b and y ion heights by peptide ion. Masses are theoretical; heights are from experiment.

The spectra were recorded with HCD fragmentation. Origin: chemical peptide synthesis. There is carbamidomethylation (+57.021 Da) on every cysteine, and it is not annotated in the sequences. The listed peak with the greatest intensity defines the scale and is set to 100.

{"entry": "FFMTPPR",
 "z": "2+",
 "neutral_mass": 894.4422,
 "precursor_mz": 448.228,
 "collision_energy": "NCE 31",
 "msms": [[175.119, 15, "y1+"], [272.172, 4, "y2+"], [295.144, 23, "b2+"], [369.224, 39, "y3+"], [426.185, 1, "b3+"], [470.272, 38, "y4+"], [601.313, 100, "y5+"], [748.381, 19, "y6+"]]}

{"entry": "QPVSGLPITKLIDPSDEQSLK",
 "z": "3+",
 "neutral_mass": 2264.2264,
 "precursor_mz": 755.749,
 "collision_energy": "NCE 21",
 "msms": [[147.113, 3, "y1+"], [226.119, 2, "b2+"], [260.197, 1, "y2+"], [325.187, 2, "b3+"], [347.229, 2, "y3+"], [412.219, 1, "b4+"], [452.225, 52, "y8++"], [475.287, 1, "y4+"], [509.738, 18, "y9++"], [511.306, 1, "b10++"], [567.848, 4, "b11++"], [582.325, 2, "b6+"], [604.330, 3, "y5+"], [622.822, 2, "y11++"], [624.390, 4, "b12++"], [681.903, 11, "b13++"], [686.870, 4, "y12++"], [719.357, 3, "y6+"], [737.393, 13, "y13++"], [792.461, 1, "b8+"], [793.935, 2, "y14++"], [806.389, 3, "y7+"], [842.462, 100, "y15++"], [893.509, 1, "b9+"], [899.004, 6, "y16++"], [903.442, 47, "y8+"], [927.515, 14, "y17++"], [971.031, 16, "y18++"], [1018.469, 42, "y9+"], [1131.553, 10, "y10+"], [1244.637, 2, "y11+"]]}

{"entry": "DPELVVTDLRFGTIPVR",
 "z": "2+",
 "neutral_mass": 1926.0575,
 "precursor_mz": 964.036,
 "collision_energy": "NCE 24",
 "msms": [[175.119, 3, "y1+"], [342.130, 1, "b3+"], [371.240, 2, "y3+"], [455.214, 2, "b4+"], [529.827, 7, "y9++"], [554.282, 2, "b5+"], [653.350, 1, "b6+"], [793.475, 4, "y14++"], [857.996, 4, "y15++"], [869.425, 4, "b8+"], [906.523, 100, "y16++"], [1058.647, 6, "y9+"]]}

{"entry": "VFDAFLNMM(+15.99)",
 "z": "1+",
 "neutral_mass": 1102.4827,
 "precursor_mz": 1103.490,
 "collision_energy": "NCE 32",
 "msms": [[166.053, 46, "y1+"], [247.144, 15, "b2+"], [297.094, 59, "y2+"], [362.171, 59, "b3+"], [411.137, 22, "y3+"], [433.208, 100, "b4+"], [524.221, 9, "y4+"], [580.277, 19, "b5+"], [693.361, 10, "b6+"]]}

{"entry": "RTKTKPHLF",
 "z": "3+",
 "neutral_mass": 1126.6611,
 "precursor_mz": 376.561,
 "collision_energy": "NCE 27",
 "msms": [[166.086, 32, "y1+"], [244.153, 2, "b4++"], [258.156, 2, "b2+"], [279.170, 9, "y2+"], [308.200, 7, "b5++"], [371.716, 3, "y6++"], [386.251, 12, "b3+"], [425.256, 100, "b7++"], [481.798, 33, "b8++"], [513.282, 10, "y4+"], [615.394, 5, "b5+"]]}

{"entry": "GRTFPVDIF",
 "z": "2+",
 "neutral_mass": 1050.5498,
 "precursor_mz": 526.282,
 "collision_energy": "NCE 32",
 "msms": [[166.086, 22, "y1+"], [214.130, 1, "b2+"], [279.170, 5, "y2+"], [280.153, 9, "b5++"], [315.178, 1, "b3+"], [329.687, 2, "b6++"], [387.201, 3, "b7++"], [443.743, 1, "b8++"], [462.246, 10, "b4+"], [559.299, 1, "b5+"], [590.318, 1, "y5+"], [658.367, 7, "b6+"], [773.394, 100, "b7+"], [886.478, 12, "b8+"]]}

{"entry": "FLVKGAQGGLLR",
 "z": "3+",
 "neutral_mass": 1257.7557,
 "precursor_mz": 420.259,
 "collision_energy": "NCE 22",
 "msms": [[175.119, 2, "y1+"], [201.147, 1, "y3++"], [229.658, 1, "y4++"], [258.169, 1, "y5++"], [261.160, 16, "b2+"], [288.203, 4, "y2+"], [308.694, 1, "b6++"], [322.198, 1, "y6++"], [360.228, 1, "b3+"], [372.724, 1, "b7++"], [386.227, 1, "y8++"], [401.235, 1, "b8++"], [401.287, 2, "y3+"], [429.745, 1, "b9++"], [450.275, 17, "y9++"], [458.309, 4, "y4+"], [488.323, 1, "b4+"], [499.809, 100, "y10++"], [515.330, 21, "y5+"], [545.345, 1, "b5+"], [556.351, 30, "y11++"], [616.382, 2, "b6+"], [643.389, 2, "y6+"], [714.426, 1, "y7+"], [744.440, 1, "b7+"], [771.447, 13, "y8+"], [801.462, 1, "b8+"], [858.483, 1, "b9+"], [899.542, 1, "y9+"], [971.567, 1, "b10+"]]}